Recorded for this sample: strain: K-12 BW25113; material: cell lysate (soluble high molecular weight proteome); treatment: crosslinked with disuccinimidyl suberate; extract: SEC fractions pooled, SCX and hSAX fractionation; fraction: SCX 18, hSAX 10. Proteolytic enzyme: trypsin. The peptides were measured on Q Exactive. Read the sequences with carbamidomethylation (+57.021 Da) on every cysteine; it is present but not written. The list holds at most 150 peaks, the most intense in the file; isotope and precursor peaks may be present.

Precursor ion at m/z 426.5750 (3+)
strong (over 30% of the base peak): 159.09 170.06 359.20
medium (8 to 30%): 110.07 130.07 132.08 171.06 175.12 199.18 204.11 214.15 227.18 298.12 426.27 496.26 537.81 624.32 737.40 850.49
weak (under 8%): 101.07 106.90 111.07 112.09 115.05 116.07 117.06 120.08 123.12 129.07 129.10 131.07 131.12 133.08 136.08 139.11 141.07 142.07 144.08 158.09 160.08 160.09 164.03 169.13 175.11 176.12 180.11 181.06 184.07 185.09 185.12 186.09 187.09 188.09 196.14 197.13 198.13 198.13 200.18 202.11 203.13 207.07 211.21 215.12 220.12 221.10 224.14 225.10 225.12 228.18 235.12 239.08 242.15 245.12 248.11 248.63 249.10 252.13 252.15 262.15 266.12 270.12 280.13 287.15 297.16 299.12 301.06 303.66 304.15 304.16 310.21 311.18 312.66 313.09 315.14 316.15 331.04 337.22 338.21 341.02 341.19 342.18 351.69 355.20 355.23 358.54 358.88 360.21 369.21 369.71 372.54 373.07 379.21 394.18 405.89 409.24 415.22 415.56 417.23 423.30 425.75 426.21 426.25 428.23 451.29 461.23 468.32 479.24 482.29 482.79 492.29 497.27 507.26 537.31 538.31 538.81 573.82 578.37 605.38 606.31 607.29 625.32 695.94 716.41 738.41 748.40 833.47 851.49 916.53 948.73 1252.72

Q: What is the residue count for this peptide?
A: Residue count: 10.

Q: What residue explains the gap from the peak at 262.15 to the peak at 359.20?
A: Gap of 97.05 observed, consistent with residue mass 97.05 for proline (P).

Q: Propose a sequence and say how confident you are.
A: WQILLQHPSR - almost certain, 99%

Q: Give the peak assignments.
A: 101.07 Imm-Q, 110.07 Imm-H, 111.07 Imm-H isotope, 112.09 Imm-R-17, 158.09 y_1-17, 159.09 Imm-W, 160.09 Imm-W isotope, 175.12 y_1, 176.12 y_1 isotope, 180.11 y_3^2, 185.09 internal-PS, 199.18 internal-IL-28, 200.18 internal-IL-28 isotope, 214.15 internal-QI-28, 227.18 internal-IL, 228.18 internal-IL isotope, 235.12 internal-HP, 242.15 internal-QI, 245.12 y_2-17, 248.63 y_4^2, 262.15 y_2, 266.12 internal-QH, 287.15 a_2, 298.12 b_2-17, 299.12 b_2-17 isotope, 303.66 y_5-18^2, 304.15 y_5-17^2, 304.16 y_5-18^2 isotope, 312.66 y_5^2, 315.14 b_2, 316.15 b_2 isotope, 341.19 y_3-18, 342.18 y_3-17, 355.23 internal-QIL, 359.20 y_3, 360.21 y_3 isotope, 369.21 y_6^2, 369.71 y_6^2 isotope, 379.21 internal-LQH, 417.23 y_7-17^2, 428.23 b_3, 468.32 internal-QILL, 479.24 y_4-17, 482.29 y_8^2, 482.79 y_8^2 isotope, 492.29 internal-LLQH, 496.26 y_4, 497.27 y_4 isotope, 537.31 y_9-18^2, 537.81 y_9-17^2, 538.31 y_9-17^2 isotope, 538.81 y_9-17^2 2nd isotope, 606.31 y_5-18, 607.29 y_5-17, 624.32 y_5, 625.32 y_5 isotope, 737.40 y_6, 738.41 y_6 isotope, 833.47 y_7-17, 850.49 y_7, 851.49 y_7 isotope

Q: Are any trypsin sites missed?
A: None.

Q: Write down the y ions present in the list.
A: y1, y2, y3, y4, y5, y6, y7 and y8.

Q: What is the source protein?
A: Replication restart protein PriA (priA, P17888), residues 689 to 698.